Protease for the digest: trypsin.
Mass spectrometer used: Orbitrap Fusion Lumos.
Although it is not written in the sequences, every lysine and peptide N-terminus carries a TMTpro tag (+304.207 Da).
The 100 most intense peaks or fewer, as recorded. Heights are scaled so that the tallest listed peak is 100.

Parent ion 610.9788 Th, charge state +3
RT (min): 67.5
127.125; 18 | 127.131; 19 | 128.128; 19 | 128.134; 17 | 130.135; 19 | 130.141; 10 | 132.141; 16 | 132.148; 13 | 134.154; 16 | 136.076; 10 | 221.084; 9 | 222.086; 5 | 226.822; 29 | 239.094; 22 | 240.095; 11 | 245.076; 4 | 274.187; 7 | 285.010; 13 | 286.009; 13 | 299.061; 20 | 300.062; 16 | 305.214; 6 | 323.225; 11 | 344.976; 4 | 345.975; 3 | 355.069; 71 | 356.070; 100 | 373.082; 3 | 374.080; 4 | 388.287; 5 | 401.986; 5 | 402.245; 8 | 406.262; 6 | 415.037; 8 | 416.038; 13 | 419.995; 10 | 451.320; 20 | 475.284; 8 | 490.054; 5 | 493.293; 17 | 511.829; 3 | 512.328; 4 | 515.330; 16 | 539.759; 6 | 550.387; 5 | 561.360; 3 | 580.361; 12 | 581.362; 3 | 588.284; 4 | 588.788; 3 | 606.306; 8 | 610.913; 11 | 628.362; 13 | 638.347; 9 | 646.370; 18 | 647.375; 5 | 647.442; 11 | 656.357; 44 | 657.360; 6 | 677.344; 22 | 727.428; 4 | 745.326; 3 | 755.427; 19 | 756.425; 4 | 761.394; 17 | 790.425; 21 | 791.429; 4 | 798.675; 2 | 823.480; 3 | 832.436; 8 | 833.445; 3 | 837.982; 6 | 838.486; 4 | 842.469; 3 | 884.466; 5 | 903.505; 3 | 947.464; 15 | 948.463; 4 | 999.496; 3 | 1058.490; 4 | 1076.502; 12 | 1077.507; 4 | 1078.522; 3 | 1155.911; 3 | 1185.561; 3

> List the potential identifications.
TSYVEDAN[Deamidated]MLQVR
Confidence: 0.99
Other contenders: nothing close

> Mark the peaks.
  656.36 b3+
  127.13 tag reporter
  130.14 tag reporter
  128.13 tag reporter
  755.43 b4+
  646.37 y5+
  127.13 tag reporter
  761.39 y6+
  493.29 b2+
  128.13 tag reporter
  515.33 y4+
  132.14 tag reporter
  134.15 tag reporter
  947.46 y8+
  132.15 tag reporter
  628.36 a3+
  1076.50 y9+
  130.14 tag reporter
  136.08 Y immonium
  638.35 b3-H2O+
  402.25 y3+
  832.44 y7+
  475.28 b2-H2O+
  274.19 y2+
  406.26 b1+
  657.36 b3+ iso1
  305.21 cleaved tag
  884.47 b5+
  647.38 y5+ iso1
  948.46 y8+ iso1
  1058.49 y9-H2O+
  1077.51 y9+ iso1
  756.43 b4+ iso1
  588.28 y10++
  727.43 a4+
  588.79 y10++ iso1
  999.50 b6+
  1185.56 b8+
  833.45 y7+ iso1

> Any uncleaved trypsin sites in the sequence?
None present.

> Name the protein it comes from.
Large ribosomal subunit protein bL35 (rpmI, Q6MMK4), residues 46 to 58.